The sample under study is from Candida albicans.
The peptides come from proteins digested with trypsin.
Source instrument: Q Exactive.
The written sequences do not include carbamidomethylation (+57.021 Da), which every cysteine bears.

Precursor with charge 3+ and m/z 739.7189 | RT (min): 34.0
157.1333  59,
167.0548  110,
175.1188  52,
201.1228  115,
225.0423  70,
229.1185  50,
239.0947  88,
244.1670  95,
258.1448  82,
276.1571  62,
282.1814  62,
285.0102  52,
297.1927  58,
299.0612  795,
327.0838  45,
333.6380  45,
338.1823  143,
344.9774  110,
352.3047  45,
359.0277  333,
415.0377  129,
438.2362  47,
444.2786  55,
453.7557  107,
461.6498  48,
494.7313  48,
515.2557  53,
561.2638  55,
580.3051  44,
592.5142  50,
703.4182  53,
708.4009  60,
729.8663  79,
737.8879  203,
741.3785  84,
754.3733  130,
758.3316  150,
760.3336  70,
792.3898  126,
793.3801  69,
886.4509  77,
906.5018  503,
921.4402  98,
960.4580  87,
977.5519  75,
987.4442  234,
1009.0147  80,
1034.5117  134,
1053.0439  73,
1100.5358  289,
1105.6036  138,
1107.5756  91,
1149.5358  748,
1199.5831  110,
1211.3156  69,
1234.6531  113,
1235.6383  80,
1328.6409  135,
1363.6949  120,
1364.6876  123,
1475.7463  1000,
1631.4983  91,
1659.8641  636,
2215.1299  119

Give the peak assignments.
175.1188 -> y1; 201.1228 -> b2; 282.1814 -> b3-H2O; 297.1927 -> int. PAK; 338.1823 -> y2; 453.7557 -> y7²⁺; 580.3051 -> y4; 708.4009 -> y5; 737.8879 -> y13-NH3²⁺; 886.4509 -> y16-NH3²⁺; 906.5018 -> y7; 977.5519 -> y8; 1009.0147 -> y18²⁺; 1105.6036 -> y10; 1234.6531 -> y11; 1363.6949 -> y12; 1364.6876 -> y12 isotope; 1659.8641 -> y15

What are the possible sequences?
ISVEEPAKEEGAAPTKIEYR - near certain